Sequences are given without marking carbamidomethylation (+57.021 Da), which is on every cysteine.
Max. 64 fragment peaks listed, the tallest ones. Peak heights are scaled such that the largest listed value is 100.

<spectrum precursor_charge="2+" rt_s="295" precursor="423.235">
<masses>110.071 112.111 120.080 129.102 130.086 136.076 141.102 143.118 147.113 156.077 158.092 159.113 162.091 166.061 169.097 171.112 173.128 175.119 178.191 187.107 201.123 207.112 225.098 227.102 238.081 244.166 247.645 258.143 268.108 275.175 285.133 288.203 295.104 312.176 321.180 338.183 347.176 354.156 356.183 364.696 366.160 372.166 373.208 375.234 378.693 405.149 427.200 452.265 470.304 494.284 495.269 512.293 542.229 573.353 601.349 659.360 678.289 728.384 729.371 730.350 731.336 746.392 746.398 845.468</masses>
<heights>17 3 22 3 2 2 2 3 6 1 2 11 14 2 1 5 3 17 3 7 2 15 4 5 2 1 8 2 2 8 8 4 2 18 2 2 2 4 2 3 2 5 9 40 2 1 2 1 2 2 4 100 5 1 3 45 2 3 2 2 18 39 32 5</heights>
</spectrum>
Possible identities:
- VSFHSLR (0.99)
Chemical formula: C38H60N12O10
Matched intensity: 65%
Bonds covered: 6 of 6
Explained peaks:
110.071,immonium H
120.080,immonium F
158.092,y1-17
159.113,a2
169.097,b2-18
173.128,internal SL-28
175.119,y1
187.107,b2
201.123,internal SL
225.098,internal HS
247.645,y4-18(2+)
285.133,internal FH
288.203,y2
321.180,y5-18(2+)
338.183,internal HSL
354.156,internal SFH-18
364.696,y6-18(2+)
372.166,internal SFH
375.234,y3
494.284,y4-18
495.269,y4-17
512.293,y4
659.360,y5
728.384,y6-18
729.371,y6-17
746.392,y6

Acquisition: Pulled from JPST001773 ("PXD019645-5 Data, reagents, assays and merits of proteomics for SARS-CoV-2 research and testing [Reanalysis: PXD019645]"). The protease here was trypsin. Instrument of acquisition: Orbitrap Fusion Lumos.